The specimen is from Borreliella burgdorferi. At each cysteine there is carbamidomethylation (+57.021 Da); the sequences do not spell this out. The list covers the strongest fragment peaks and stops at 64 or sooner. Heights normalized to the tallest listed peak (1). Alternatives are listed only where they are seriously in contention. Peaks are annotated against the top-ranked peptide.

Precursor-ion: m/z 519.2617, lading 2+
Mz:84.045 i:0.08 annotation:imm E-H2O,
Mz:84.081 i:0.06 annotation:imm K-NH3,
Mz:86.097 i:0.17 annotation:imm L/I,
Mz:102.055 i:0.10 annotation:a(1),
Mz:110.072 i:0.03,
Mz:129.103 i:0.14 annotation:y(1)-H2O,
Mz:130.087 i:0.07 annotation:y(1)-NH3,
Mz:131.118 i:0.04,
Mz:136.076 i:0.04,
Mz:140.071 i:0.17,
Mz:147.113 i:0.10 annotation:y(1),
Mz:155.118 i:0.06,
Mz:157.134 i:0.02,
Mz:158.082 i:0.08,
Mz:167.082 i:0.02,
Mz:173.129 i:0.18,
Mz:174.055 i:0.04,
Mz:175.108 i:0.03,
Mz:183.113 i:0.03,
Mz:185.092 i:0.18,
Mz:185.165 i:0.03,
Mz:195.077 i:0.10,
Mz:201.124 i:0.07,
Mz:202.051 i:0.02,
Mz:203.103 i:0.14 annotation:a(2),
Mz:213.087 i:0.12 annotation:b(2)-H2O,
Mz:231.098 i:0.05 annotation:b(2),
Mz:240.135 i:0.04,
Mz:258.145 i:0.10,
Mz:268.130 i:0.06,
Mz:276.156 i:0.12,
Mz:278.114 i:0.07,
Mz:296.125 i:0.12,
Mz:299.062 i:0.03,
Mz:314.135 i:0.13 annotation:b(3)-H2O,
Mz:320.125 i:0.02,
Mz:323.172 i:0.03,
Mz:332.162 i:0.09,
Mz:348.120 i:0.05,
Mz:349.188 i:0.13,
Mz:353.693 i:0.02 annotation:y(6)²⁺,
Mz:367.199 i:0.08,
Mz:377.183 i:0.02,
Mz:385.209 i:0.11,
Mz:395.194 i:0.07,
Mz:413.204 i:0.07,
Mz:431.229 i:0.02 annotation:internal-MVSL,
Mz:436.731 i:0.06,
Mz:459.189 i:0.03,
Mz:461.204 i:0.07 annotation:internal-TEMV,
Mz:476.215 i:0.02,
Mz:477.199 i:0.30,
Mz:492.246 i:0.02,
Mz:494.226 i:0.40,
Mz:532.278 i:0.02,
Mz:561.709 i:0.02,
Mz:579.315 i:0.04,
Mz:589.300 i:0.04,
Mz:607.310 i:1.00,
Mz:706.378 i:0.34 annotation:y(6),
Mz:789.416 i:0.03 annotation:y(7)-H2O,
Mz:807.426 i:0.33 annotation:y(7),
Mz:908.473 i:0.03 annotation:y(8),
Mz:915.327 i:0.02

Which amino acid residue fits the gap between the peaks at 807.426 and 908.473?
The distance between the peaks is 101.047, which fits the residue mass of threonine (T), 101.048.

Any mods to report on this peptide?
Yes. Present: acetylation on the N-terminus.

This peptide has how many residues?
9 residues in total.

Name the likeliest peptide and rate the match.
[+42.0106]-STTEMVSLK
Assignment confidence: 99%

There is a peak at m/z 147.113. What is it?
Ion: y(1). m/z: 147.113. Corresponds to the last residue (K), charge 1+.

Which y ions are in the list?
y1, y6, y7 and y8.